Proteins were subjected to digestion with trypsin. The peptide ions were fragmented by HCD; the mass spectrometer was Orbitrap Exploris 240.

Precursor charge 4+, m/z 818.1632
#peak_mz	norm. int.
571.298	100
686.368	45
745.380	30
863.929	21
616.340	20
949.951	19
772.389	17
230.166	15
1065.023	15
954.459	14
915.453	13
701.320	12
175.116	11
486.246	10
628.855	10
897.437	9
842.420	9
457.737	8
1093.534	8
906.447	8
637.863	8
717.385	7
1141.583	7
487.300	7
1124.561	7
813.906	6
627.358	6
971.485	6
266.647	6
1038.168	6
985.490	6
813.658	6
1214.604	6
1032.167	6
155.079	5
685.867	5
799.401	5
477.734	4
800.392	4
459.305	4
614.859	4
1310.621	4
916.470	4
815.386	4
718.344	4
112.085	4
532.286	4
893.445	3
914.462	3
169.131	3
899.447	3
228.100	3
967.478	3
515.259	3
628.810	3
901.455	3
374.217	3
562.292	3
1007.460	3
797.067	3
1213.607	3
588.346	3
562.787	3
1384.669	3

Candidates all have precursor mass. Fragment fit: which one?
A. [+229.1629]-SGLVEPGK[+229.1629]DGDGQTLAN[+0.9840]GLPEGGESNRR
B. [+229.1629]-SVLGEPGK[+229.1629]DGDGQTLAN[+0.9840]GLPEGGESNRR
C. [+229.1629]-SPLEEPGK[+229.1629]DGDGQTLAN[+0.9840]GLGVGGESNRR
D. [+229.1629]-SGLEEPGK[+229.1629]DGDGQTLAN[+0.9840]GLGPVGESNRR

Chosen: D ([+229.1629]-SGLEEPGK[+229.1629]DGDGQTLAN[+0.9840]GLGPVGESNRR).

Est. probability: 0.99
Labelled peaks:
y1 +R	175.116
y4 +SNR	532.286
y4^2	266.647
y6 +GE	718.344
y8 +PV	914.462
y8^2	457.737
y9 +G	971.485
y9^2	486.246
y11 +GL	1141.583
y11^2	571.298
y12^2 +N[+0.9840]	628.810
y17^2	863.929
y19^2 +GD	949.951
y20^2 +D	1007.460
y22^2 +GK[+229.1629]	1214.604
y23^3 +P	842.420
b2 +[+229.1629]-SG	374.217
b3 +L	487.300
b4 +E	616.340
b5 +E	745.380
b7 +PG	899.447
b8^2 +K[+229.1629]	628.855
b9^2 +D	686.368
b11^2 +GD	772.389
b14^2 +GQT	915.453
b17^2 +LAN[+0.9840]	1065.023
b18^2 +G	1093.534
y4-NH3	515.259
y6-NH3	701.320
y7-H2O	799.401
y7-NH3	800.392
y8-NH3	897.437
y9-NH3	954.459
y9-NH3^2	477.734
y11-NH3	1124.561
y11-H2O^2	562.292
y11-NH3^2	562.787
y13-NH3	1310.621
b14-H2O^2	906.447
a3	459.305
a4	588.346
a5	717.385
precursor-H2O^4	813.658
precursor-NH3^4	813.906
internal PG	155.079
internal PGK[+229.1629]D	627.358
imm(R-NH3)	112.085
tag ion	230.166